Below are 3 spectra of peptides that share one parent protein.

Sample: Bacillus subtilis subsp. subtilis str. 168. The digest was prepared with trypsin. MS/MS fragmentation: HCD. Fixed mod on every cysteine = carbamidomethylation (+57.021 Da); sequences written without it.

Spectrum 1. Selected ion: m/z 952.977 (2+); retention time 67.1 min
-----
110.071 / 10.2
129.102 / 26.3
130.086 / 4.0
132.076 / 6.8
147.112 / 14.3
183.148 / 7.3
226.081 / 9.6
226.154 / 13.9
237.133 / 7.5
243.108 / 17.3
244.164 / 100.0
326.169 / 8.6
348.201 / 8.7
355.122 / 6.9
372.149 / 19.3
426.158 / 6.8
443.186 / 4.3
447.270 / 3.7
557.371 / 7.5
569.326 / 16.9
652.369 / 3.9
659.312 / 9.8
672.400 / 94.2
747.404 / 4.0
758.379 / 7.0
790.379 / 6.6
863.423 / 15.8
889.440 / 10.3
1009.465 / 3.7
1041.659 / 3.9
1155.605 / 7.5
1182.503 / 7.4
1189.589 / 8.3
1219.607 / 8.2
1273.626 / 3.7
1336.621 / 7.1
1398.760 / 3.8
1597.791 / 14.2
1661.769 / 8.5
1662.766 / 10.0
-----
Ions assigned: y(1) +K = 147.112; y(2) +P = 244.164; y(5) +PLD = 569.326; b(2) +NQ = 243.108; b(3) +E = 372.149; b(4) +A = 443.186; b(7) +PIH = 790.379; b(8) +V = 889.440; b(11) +SNV = 1189.589; b(12) +M(+15.99) = 1336.621; y(1)-H2O = 129.102; y(1)-NH3 = 130.086; y(2)-H2O = 226.154; y(13)-CH4SO = 1398.760; b(2)-NH3 = 226.081; b(3)-NH3 = 355.122; b(4)-NH3 = 426.158; b(15)-CH4SO = 1597.791; internal-HV = 237.133; internal-PLD = 326.169; internal-PIH = 348.201; internal-PIHV = 447.270; imm. H = 110.071
Candidate peptides:
1. NQEAPIHVSNVM(+15.99)PLDPK | 0.99

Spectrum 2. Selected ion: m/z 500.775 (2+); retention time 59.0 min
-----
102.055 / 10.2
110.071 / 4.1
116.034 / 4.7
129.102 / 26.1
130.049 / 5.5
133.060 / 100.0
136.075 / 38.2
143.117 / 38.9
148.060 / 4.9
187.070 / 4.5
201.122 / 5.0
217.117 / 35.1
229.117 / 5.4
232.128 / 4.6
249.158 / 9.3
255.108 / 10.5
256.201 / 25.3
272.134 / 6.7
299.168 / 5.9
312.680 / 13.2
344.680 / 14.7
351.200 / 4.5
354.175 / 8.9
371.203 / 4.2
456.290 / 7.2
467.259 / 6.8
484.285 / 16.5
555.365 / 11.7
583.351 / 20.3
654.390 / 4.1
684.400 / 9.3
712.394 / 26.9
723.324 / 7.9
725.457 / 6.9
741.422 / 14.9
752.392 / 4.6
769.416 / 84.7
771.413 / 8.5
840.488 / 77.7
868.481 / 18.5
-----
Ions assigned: y(1) +N = 133.060; y(2) +V = 232.128; b(2) +DR = 272.134; b(3) +V = 371.203; b(4) +L = 484.285; b(5) +V = 583.351; b(6) +E = 712.394; b(7) +G = 769.416; b(8) +V = 868.481; y(1)-NH3 = 116.034; b(2)-NH3 = 255.108; b(3)-NH3 = 354.175; b(4)-NH3 = 467.259; b(7)-NH3 = 752.392; a(4) = 456.290; a(6) = 684.400; a(7) = 741.422; a(8) = 840.488; internal-EG = 187.070; internal-VE-CO = 201.122; internal-VE = 229.117; imm. E = 102.055
Candidate peptides:
1. DRVLVEGVN | 0.99

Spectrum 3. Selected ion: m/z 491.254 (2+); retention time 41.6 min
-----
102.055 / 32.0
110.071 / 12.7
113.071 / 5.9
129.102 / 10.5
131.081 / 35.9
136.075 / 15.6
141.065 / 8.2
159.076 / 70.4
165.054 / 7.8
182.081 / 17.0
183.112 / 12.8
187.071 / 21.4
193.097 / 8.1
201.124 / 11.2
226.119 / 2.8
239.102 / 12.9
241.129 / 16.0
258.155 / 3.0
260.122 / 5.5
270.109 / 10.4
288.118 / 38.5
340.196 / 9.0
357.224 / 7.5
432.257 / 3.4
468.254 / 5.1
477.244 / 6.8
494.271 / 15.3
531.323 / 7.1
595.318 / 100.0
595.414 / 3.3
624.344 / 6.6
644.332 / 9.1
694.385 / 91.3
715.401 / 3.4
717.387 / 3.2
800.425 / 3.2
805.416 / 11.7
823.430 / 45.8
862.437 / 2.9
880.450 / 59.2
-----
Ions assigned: y(1) +Y = 182.081; y(2) +G = 239.102; y(4) +RV = 494.271; y(5) +T = 595.318; y(6) +V = 694.385; y(7) +E = 823.430; y(8) +G = 880.450; b(2) +TG = 159.076; b(3) +E = 288.118; b(6) +VTR = 644.332; b(8) +VG = 800.425; y(4)-NH3 = 477.244; y(7)-H2O = 805.416; y(8)-H2O = 862.437; b(2)-H2O = 141.065; b(3)-H2O = 270.109; a(2) = 131.081; a(3) = 260.122; internal-VT-H2O = 183.112; internal-GE = 187.071; internal-VT = 201.124; internal-TR = 258.155; internal-VTR = 357.224; imm. E = 102.055; imm. Y = 136.075
Candidate peptides:
1. TGEVTRVGY | 0.99

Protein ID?
Large ribosomal subunit protein uL24 (rplX, P0CI78).

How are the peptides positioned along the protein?
DRVLVEGVN (31-39), NQEAPIHVSNVMPLDPK (58-74), TGEVTRVGY (75-83).

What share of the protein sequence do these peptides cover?
Out of 103 residues, 35; that is 34%.